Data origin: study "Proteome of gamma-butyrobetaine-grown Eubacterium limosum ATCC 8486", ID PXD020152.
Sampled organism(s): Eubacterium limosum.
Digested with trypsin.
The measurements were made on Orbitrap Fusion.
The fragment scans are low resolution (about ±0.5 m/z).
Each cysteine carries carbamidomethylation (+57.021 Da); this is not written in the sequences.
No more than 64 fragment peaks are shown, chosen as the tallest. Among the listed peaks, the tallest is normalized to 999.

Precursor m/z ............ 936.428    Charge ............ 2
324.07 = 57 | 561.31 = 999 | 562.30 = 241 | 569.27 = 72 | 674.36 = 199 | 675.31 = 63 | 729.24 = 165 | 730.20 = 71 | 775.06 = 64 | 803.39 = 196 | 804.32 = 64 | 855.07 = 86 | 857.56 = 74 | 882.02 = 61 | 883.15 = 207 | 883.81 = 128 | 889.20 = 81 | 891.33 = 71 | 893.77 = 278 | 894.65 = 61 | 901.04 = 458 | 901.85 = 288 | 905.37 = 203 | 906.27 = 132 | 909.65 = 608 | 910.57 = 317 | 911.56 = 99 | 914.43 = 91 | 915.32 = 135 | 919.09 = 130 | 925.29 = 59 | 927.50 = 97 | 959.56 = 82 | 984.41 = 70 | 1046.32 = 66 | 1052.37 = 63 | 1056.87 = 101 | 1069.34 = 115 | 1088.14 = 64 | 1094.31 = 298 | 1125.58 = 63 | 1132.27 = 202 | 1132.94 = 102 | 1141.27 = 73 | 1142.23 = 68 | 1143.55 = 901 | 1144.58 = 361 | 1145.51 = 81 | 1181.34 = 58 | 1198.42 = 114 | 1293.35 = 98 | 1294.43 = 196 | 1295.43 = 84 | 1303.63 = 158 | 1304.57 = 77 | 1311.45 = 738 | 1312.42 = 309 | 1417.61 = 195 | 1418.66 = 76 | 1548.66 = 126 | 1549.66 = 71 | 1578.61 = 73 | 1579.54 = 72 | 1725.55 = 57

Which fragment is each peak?
b2 = 324.07; y5 = 561.31; y5 isotope = 562.30; b4 = 569.27; y6 = 674.36; y6 isotope = 675.31; b5 = 729.24; b5 isotope = 730.20; y14^2 = 775.06; y7 = 803.39; y7 isotope = 804.32; y15^2 = 855.07; parent-H2O^2 = 927.50; y9 = 959.56; b9-NH3 = 1052.37; b9 = 1069.34; y11-H2O = 1125.58; y11 = 1143.55; y11 isotope = 1144.58; b10-NH3 = 1181.34; b10 = 1198.42; b11-H2O = 1293.35; b11-NH3 = 1294.43; b11-NH3 isotope = 1295.43; y12 = 1303.63; y12 isotope = 1304.57; b11 = 1311.45; b11 isotope = 1312.42; y13 = 1417.61; y13 isotope = 1418.66; y14 = 1548.66; y14 isotope = 1549.66; b14 = 1578.61; b14 isotope = 1579.54; b15 = 1725.55

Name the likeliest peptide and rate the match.
YCMNCPSGVEIPGLFK
Reliability: 0.99

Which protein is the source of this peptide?
Fe-S oxidoreductase (B2M23_10615, A0AAC9QUK7), residues 300 to 315.

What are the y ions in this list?
y5, y6, y7, y9, y11, y12, y13, y14 and y15.